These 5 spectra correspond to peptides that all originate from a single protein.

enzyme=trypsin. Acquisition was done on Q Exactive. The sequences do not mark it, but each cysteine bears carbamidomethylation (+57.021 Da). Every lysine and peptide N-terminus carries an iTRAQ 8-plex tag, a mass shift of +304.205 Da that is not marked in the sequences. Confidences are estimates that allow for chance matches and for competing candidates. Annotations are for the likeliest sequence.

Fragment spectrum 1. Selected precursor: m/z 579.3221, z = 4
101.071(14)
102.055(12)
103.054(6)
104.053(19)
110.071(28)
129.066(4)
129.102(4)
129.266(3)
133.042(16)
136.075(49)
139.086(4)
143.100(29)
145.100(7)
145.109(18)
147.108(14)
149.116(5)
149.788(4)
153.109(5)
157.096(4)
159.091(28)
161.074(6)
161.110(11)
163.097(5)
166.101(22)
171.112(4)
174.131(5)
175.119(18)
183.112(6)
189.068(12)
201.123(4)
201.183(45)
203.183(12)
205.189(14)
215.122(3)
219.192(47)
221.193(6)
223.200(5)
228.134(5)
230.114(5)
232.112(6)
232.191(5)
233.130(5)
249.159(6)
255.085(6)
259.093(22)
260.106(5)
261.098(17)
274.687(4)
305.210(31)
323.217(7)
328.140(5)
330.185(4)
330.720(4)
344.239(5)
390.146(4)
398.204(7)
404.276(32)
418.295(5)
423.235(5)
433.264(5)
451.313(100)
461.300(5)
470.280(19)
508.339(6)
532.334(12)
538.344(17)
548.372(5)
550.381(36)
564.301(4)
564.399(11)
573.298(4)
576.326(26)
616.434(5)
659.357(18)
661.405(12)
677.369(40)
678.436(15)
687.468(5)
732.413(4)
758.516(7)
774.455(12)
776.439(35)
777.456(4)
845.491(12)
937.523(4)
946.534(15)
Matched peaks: 101.07 [imm Q]; 104.05 [imm M]; 133.04 [imm C(cam)]; 260.11 [GMA internal]; 305.21 [cleaved tag]; 404.28 [b1]; 451.31 [y1]; 461.30 [b2]; 550.38 [y2]; 576.33 [b3]; 659.36 [b4-H2O]; 661.41 [y3-NH3]; 677.37 [b4]; 678.44 [y3]; 776.44 [b5]; 937.52 [y5]; 946.53 [b7]
Top hit: VGDTVLGMATQCVQVK
How sure: 99%

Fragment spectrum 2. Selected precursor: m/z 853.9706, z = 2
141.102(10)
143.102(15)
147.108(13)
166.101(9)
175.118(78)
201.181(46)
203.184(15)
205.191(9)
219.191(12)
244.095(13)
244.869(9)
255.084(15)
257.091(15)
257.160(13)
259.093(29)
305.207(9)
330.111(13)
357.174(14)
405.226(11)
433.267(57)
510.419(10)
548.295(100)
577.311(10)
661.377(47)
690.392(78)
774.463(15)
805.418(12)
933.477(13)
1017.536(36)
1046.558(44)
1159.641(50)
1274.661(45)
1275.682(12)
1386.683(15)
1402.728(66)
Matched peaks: 175.12 [y1]; 257.16 [y2-NH3]; 357.17 [IQD internal]; 405.23 [y3]; 433.27 [b1]; 548.30 [b2]; 577.31 [y5]; 661.38 [b3]; 690.39 [y6]; 774.46 [b4]; 805.42 [y7]; 933.48 [y8]; 1017.54 [b6]; 1046.56 [y9]; 1159.64 [y10]; 1274.66 [y11]
Top hit: QDIIQDLATMVR
How sure: 99%

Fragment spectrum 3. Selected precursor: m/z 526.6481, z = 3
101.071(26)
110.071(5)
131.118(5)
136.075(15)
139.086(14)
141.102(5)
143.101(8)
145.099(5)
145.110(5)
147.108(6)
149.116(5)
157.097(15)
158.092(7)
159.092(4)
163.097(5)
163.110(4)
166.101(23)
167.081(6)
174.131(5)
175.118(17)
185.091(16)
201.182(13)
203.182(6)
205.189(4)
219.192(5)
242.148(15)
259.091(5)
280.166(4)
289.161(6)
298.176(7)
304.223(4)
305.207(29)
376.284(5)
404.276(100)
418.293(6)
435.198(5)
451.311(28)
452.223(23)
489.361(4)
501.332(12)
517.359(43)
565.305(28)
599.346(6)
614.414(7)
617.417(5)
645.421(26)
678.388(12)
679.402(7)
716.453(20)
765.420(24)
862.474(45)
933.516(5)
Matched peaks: 101.07 [imm Q]; 136.08 [imm Y]; 157.10 [PS-CO internal]; 158.09 [y1-NH3]; 167.08 [PS-H2O internal]; 175.12 [y1]; 185.09 [PS internal]; 242.15 [LQ internal]; 280.17 [PSI-H2O internal]; 289.16 [y3]; 298.18 [PSI internal]; 376.28 [a1]; 404.28 [b1]; 435.20 [y4-NH3]; 452.22 [y4]; 489.36 [a2]; 517.36 [b2]; 565.31 [y5]; 617.42 [a3]; 645.42 [b3]; 678.39 [y6]; 716.45 [b4]; 765.42 [y7]; 862.47 [y8]; 933.52 [y9]
Top hit: VLQAPSILYGGR
How sure: 99%

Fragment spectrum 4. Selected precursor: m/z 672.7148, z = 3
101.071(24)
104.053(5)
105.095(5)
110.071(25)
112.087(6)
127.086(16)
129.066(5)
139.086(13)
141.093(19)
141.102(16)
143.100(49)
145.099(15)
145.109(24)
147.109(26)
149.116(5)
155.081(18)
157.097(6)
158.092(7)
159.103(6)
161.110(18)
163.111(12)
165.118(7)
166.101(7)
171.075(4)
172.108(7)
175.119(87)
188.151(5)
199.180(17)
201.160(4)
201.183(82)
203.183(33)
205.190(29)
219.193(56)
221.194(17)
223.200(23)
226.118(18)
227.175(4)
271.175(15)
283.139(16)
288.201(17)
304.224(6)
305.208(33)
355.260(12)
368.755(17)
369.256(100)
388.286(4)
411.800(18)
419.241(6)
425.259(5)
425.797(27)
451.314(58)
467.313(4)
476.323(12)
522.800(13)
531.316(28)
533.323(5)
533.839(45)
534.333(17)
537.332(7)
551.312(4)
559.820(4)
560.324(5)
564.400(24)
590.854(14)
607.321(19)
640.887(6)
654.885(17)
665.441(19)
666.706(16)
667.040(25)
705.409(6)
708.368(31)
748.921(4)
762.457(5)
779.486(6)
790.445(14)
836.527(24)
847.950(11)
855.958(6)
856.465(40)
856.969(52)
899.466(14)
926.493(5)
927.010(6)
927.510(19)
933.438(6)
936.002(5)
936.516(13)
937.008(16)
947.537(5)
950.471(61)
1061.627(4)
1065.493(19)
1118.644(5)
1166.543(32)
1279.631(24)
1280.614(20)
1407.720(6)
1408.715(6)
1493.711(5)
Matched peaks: 101.07 [imm Q]; 104.05 [imm M]; 112.09 [imm R-NH3]; 158.09 [y1-NH3]; 175.12 [y1]; 271.18 [y2-NH3]; 288.20 [y2]; 305.21 [cleaved tag]; 369.26 [b1(2+)]; 419.24 [y3]; 425.80 [b2(2+)]; 467.31 [b3-H2O(2+)]; 476.32 [b3(2+)]; 533.84 [b4(2+)]; 590.85 [b5(2+)]; 607.32 [y5]; 654.89 [b6(2+)]; 666.71 [parent-H2O(3+)]; 667.04 [parent-NH3(3+)]; 705.41 [b7(2+)]; 708.37 [y6]; 748.92 [b8(2+)]; 790.45 [b9-H2O(2+)]; 855.96 [b10-H2O(2+)]; 856.47 [b10-NH3(2+)]; 856.97 [b10-NH3(2+)+i]; 933.44 [y8-NH3]; 950.47 [y8]; 1065.49 [y9]; 1166.54 [y10]; 1279.63 [y11]
Top hit: KLTDNQTSTMIR
How sure: 99%

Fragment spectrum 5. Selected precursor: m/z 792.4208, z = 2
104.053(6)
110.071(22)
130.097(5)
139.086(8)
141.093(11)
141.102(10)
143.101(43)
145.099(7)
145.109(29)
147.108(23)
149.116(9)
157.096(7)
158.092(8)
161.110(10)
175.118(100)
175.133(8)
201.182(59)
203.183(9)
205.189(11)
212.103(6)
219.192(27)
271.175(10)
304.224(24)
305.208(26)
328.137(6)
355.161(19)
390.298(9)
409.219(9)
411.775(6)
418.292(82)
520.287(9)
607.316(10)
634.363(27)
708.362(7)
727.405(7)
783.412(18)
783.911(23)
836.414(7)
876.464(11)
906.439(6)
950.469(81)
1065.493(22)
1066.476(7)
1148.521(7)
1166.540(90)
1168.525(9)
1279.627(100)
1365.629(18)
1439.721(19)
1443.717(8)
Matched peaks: 104.05 [imm M]; 158.09 [y1-NH3]; 175.12 [y1]; 271.18 [y2-NH3]; 305.21 [cleaved tag]; 390.30 [a1]; 418.29 [b1]; 520.29 [y4]; 607.32 [y5]; 634.36 [b3]; 708.36 [y6]; 783.41 [parent-H2O(2+)]; 783.91 [parent-NH3(2+)]; 836.41 [y7]; 876.46 [b5]; 950.47 [y8]; 1065.49 [y9]; 1148.52 [y10-H2O]; 1166.54 [y10]
Top hit: LTDNQTSTMIR
How sure: 99%

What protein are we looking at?
Argonaute (C9V4A2).

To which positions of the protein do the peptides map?
KLTDNQTSTMIR (145-156), LTDNQTSTMIR (146-156), VLQAPSILYGGR (202-213), VGDTVLGMATQCVQVK (325-340), QDIIQDLATMVR (426-437).

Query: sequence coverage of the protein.
9% coverage, from 52 of 581 residues.